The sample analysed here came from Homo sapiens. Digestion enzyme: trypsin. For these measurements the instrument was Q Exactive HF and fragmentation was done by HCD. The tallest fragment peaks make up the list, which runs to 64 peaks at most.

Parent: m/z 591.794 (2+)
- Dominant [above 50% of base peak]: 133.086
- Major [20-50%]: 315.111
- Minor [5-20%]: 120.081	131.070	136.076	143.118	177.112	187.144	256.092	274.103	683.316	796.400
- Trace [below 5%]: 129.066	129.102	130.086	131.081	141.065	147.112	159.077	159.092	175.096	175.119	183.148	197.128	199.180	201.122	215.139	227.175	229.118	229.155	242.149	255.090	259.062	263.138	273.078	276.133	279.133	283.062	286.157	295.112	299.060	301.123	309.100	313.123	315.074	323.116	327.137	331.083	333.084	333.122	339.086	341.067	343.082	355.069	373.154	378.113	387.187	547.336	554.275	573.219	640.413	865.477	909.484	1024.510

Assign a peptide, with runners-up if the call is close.
ASDLLETMFR
Estimated confidence: 0.99

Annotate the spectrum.
  120.081 imm(F)
  131.081 a2
  141.065 b2-H2O
  159.077 b2
  175.119 y1
  256.092 b3-H2O
  274.103 b3
  387.187 b4
  554.275 y4
  683.316 y5
  796.400 y6
  909.484 y7
  1024.510 y8

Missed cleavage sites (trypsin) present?
The peptide contains none.